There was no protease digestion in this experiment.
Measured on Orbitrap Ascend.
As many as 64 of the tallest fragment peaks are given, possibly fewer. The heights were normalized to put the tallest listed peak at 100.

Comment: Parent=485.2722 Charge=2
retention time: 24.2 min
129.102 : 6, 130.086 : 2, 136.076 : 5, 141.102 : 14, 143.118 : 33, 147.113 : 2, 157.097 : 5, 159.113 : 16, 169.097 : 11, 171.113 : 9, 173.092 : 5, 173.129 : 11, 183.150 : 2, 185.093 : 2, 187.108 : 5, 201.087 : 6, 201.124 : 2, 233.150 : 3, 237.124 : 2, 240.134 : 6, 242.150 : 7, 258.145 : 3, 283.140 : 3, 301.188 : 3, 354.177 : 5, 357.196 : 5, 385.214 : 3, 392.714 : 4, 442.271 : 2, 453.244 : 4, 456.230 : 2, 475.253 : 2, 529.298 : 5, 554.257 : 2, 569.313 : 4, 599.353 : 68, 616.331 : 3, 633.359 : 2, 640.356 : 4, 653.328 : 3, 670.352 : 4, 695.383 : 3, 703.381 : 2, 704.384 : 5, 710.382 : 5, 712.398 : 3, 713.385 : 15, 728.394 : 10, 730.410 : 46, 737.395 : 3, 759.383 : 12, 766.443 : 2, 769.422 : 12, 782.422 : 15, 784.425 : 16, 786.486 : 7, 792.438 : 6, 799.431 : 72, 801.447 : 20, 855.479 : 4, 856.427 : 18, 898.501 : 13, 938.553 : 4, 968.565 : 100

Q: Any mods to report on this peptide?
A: No modifications to list.

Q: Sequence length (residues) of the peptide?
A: Number of residues: 10.

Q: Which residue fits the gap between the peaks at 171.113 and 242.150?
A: The spacing comes out at 71.037. That corresponds to alanine (A), residue mass 71.037.

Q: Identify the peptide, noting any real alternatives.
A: AVAEPANAVK [0.99]

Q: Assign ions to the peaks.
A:
ion	m/z
y1	147.113
y6	599.353
y7	728.394
y8	799.431
y9	898.501
b2	171.113
b3	242.150
b7	653.328
y1-H2O	129.102
y1-NH3	130.086
y7-H2O	710.382
a2	143.118
int(PAN)	283.140
int(PANA)	354.177
int(PANAV)	453.244

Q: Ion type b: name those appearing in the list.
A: b2, b3 and b7.

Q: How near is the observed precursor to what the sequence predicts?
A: The theoretical value, m/z 485.2718, yields a relative error of +0.8 ppm.